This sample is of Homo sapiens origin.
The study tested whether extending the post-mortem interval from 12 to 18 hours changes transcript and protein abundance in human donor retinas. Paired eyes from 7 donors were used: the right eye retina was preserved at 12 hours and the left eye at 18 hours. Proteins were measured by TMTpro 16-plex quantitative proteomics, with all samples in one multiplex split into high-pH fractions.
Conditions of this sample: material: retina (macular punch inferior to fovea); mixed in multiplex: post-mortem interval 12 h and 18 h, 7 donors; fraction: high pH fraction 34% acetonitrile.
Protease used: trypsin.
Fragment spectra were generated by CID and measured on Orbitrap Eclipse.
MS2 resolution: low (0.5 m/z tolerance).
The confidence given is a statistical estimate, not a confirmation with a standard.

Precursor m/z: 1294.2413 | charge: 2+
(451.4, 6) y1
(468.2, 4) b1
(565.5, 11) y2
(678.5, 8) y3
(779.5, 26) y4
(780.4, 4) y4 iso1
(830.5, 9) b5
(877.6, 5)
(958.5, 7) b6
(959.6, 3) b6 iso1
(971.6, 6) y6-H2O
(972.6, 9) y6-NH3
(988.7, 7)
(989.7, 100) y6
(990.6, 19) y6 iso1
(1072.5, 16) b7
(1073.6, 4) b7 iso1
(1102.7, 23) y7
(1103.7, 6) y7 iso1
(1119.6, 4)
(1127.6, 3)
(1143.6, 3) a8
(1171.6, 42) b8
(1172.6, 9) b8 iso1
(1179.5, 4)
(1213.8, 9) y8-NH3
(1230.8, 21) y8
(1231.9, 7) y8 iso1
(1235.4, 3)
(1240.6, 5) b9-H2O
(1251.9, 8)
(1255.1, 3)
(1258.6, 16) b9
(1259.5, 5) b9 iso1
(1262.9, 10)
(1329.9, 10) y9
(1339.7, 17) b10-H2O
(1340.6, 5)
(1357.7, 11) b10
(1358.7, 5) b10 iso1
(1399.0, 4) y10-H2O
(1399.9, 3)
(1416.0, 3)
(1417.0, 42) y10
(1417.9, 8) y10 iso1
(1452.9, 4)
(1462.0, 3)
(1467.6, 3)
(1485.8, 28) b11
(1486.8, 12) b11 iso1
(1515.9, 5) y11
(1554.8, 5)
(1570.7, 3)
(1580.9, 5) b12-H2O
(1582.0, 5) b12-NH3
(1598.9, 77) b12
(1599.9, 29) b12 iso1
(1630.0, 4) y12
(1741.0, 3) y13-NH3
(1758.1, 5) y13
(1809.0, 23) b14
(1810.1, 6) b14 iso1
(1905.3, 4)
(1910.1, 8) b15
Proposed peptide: (tmtpro)-YGGTFQNVSVQLPITLNK(tmtpro)
Reliability: almost certain
Could also be: none found
Mods: a TMTpro tag on the N-terminus and a TMTpro tag on K18; Chemical formula: C106[13C]14H193N25[15N]4O33; Matched intensity: 89%; Protein: AP-2 complex subunit alpha-2 (AP2A2, O94973); Protein positions: 808-825; Organism: Homo sapiens; Residues whose order the peaks leave open: G2-F5, P13-I14